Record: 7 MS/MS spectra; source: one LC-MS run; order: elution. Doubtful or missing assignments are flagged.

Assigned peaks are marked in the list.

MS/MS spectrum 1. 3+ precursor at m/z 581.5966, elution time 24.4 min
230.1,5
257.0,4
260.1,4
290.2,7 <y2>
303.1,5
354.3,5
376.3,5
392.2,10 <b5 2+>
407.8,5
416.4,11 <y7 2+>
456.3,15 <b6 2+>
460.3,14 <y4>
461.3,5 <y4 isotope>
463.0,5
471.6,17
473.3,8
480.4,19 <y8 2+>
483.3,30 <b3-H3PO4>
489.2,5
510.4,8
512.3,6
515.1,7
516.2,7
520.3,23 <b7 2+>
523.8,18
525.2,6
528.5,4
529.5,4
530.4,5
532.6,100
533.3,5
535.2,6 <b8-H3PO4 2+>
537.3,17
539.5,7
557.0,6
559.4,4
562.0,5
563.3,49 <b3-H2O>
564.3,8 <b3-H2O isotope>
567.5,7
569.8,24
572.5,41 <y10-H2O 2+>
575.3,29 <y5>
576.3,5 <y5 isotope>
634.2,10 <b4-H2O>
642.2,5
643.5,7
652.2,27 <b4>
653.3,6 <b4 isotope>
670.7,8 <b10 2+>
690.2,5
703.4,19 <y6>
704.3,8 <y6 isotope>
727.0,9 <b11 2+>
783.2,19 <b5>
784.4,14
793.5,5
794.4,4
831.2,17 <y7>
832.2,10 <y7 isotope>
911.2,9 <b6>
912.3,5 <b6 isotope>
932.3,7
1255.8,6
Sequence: (tmt)-S(ph)PSAMQQQDGLDR as its M+1 isotope
How sure: 95%
Protein: TBC1 domain family member 4 (TBC1D4, O60343)

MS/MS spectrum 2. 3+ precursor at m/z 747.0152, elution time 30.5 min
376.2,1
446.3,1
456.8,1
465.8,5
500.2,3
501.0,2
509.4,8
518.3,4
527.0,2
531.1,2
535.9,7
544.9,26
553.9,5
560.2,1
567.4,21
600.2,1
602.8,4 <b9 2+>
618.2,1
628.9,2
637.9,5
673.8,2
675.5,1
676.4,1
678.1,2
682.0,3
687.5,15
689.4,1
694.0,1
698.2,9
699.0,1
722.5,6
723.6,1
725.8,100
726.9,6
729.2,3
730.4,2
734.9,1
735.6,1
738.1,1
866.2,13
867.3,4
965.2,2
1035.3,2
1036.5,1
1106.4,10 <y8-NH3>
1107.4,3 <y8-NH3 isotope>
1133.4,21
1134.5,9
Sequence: (tmt)-VQRPPS(ph)AASAAPS(ph)S(ph)SK(tmt)
How sure: 10%
Next best: (tmt)-VQRPPS(ph)AASAAPS(ph)SS(ph)K(tmt) - 10%; (tmt)-VQRPPS(ph)AASAAPSS(ph)S(ph)K(tmt) - 10%
Same sequence; the site is what is uncertain.

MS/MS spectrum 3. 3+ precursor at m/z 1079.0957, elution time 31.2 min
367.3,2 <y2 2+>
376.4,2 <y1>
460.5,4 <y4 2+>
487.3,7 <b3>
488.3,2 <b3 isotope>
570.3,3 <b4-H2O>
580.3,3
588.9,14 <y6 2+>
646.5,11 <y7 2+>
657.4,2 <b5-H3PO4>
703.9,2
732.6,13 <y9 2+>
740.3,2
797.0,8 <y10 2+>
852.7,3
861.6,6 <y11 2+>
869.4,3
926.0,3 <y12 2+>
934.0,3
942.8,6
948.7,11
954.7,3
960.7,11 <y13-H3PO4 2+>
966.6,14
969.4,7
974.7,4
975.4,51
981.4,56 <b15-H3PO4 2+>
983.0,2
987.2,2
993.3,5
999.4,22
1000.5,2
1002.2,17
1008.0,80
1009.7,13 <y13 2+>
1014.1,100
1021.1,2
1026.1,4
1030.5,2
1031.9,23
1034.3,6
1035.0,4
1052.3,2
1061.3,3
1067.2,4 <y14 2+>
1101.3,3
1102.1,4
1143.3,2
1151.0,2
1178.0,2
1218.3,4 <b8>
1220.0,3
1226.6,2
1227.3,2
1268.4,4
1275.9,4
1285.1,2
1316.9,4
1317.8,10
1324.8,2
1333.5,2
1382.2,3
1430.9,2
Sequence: (tmt)-TGVTS(ph)T(ph)S(ph)DS(ph)EEEGDDQEGEK(tmt)K(tmt)
How sure: 50%
Next best: (tmt)-TGVT(ph)ST(ph)S(ph)DS(ph)EEEGDDQEGEK(tmt)K(tmt) - 20%; (tmt)-TGVT(ph)S(ph)TS(ph)DS(ph)EEEGDDQEGEK(tmt)K(tmt) - 10%; (tmt)-TGVT(ph)S(ph)T(ph)SDS(ph)EEEGDDQEGEK(tmt)K(tmt) - 10%
Same sequence; the site is what is uncertain.
Protein: PC4 and SFRS1-interacting protein (PSIP1, O75475)

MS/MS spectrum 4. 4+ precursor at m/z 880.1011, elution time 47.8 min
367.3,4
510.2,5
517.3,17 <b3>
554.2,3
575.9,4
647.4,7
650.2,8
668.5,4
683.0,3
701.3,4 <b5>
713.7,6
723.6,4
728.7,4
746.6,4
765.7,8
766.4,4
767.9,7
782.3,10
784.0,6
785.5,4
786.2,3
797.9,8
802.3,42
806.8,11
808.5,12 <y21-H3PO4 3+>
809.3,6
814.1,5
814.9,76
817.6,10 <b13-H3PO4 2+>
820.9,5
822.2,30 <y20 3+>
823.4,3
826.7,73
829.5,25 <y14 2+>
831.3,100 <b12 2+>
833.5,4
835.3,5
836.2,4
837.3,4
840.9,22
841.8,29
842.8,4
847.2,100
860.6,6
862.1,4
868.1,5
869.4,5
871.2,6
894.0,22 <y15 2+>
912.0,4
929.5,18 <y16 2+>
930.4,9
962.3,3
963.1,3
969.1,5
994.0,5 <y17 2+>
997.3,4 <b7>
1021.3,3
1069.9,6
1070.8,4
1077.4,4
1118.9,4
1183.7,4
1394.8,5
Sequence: (tmt)-GTEPST(ph)DGET(ph)S(ph)EAESNYSVSEHHDTILR
How sure: 45%
Next best: (tmt)-GTEPS(ph)TDGET(ph)S(ph)EAESNYSVSEHHDTILR - 30%; (tmt)-GTEPS(ph)T(ph)DGETS(ph)EAESNYSVSEHHDTILR - 10%
Same sequence; the site is what is uncertain.
Protein: Deoxynucleotidyltransferase terminal-interacting protein 2 (DNTTIP2, Q5QJE6)

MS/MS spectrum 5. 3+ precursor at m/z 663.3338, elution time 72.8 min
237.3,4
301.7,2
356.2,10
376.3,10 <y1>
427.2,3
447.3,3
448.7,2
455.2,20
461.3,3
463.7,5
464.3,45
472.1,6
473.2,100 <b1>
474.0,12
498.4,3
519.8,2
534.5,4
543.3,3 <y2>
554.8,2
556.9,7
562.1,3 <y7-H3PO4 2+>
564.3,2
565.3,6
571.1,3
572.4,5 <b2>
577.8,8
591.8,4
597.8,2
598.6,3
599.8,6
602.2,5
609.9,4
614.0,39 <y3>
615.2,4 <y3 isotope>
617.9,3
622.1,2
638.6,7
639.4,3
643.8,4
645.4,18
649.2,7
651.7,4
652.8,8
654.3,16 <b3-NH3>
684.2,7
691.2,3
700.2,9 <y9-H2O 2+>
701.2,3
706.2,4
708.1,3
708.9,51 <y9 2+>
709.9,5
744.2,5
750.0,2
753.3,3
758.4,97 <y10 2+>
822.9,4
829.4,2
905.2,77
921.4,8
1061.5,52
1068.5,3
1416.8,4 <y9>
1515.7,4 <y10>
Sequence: (tmt)-Y(ph)VVPRT(ph)RLAS(ph)K(tmt)
How sure: 65%

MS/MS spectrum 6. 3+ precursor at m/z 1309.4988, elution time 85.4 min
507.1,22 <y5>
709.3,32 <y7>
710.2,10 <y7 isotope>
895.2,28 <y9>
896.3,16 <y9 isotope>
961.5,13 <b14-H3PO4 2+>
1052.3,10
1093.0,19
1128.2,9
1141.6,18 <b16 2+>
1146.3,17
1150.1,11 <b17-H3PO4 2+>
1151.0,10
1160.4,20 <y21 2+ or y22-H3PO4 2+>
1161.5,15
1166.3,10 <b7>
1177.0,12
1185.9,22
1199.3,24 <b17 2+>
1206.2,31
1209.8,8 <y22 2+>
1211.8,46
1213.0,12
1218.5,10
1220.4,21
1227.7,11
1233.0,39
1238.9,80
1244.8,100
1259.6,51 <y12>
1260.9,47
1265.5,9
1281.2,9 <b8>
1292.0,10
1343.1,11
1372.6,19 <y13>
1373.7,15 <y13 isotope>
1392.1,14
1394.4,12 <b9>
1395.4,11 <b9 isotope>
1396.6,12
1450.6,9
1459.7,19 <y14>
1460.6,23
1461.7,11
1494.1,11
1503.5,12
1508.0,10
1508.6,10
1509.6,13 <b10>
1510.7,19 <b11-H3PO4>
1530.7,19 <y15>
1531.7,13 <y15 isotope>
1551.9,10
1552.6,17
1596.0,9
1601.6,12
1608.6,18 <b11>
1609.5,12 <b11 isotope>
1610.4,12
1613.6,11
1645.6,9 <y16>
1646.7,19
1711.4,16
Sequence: (tmt)-RS(ph)SS(ph)EDDDLDVES(ph)DFDDASINSYSVSDGSTSR
How sure: 25%
Next best: (tmt)-RS(ph)S(ph)SEDDDLDVES(ph)DFDDASINSYSVSDGSTSR - 25%; (tmt)-RSS(ph)S(ph)EDDDLDVES(ph)DFDDASINSYSVSDGSTSR - 25%
Same sequence; the site is what is uncertain.

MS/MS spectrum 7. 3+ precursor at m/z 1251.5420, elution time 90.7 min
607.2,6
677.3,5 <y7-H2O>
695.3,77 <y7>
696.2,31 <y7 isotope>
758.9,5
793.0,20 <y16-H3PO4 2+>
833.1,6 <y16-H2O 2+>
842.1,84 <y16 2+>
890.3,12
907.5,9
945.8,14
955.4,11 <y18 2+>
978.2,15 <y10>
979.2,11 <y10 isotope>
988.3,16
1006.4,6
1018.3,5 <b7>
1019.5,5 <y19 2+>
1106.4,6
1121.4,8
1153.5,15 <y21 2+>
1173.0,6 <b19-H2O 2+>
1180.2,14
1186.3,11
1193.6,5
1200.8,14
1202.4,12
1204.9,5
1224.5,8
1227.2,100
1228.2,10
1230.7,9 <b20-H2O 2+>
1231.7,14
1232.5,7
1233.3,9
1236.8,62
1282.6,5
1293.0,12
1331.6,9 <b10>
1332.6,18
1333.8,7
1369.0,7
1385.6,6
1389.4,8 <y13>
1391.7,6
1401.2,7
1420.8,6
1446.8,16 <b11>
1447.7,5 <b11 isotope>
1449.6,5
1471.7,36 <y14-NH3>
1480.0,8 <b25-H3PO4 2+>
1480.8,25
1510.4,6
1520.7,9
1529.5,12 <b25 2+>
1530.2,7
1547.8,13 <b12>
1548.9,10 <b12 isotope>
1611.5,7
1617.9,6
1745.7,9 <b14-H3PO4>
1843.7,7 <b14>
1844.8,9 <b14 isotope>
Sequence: (tmt)-DPDSNPYSLLDTS(ph)EPEPPVDS(ph)EPGEPPPASAR as its M+1 isotope
How sure: 80%
Next best: (tmt)-DPDSNPYSLLDT(ph)SEPEPPVDS(ph)EPGEPPPASAR as its M+1 isotope - 5%
Same sequence; the site is what is uncertain.
Protein: RNA-binding protein FXR2 (FXR2, P51116)

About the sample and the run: The sample derives from Homo sapiens. Experimental condition: strain: HEK293T; material: cells; extract: phosphopeptide enrichment (Fe-NTA); fraction: 2. Digestion was done with trypsin. Instrument: Orbitrap Fusion Lumos (fragmentation by CID). Fragment m/z values are accurate only to about 0.5.